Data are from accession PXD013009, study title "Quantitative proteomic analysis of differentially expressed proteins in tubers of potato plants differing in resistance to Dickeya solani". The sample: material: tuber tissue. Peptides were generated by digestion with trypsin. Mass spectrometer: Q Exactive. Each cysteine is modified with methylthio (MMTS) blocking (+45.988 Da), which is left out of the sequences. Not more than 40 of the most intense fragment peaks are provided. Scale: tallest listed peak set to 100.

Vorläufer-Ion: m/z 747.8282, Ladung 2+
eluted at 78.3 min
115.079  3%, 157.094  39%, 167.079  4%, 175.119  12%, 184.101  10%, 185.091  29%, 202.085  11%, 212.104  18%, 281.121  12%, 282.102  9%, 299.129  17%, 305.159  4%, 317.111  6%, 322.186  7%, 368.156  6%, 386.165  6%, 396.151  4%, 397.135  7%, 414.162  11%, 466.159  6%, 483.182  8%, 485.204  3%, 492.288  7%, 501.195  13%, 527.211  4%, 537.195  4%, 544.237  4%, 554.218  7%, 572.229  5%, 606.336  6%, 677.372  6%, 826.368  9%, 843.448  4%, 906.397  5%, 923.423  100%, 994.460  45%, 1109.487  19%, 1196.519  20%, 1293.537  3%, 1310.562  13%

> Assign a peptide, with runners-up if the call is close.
{"SPNSDAPCANGIFR": "high, 99%"}

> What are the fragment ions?
175.119 is y1, 185.091 is b2, 212.104 is internal PN, 281.121 is b3-H2O, 305.159 is y2-NH3, 317.111 is internal NSD, 322.186 is y2, 368.156 is b4-H2O, 386.165 is b4, 414.162 is internal PNSD, 483.182 is b5-H2O, 492.288 is y4, 501.195 is b5, 544.237 is a6, 554.218 is b6-H2O, 572.229 is b6, 606.336 is y5, 677.372 is y6, 826.368 is y7, 906.397 is y8-NH3, 923.423 is y8, 994.460 is y9, 1109.487 is y10, 1196.519 is y11, 1293.537 is y12-NH3, 1310.562 is y12

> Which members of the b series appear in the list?
b2, b4, b5 and b6.

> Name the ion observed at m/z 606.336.
Ion y5 is the peak at m/z 606.336: the last 5 residues (NGIFR), charge 1+.

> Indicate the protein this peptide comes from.
Serine protease inhibitor 2 (P58515), residues 41 to 54 (not unique: other genes encoding it, 12).

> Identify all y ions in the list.
y1, y2, y4, y5, y6, y7, y8, y9, y10, y11 and y12.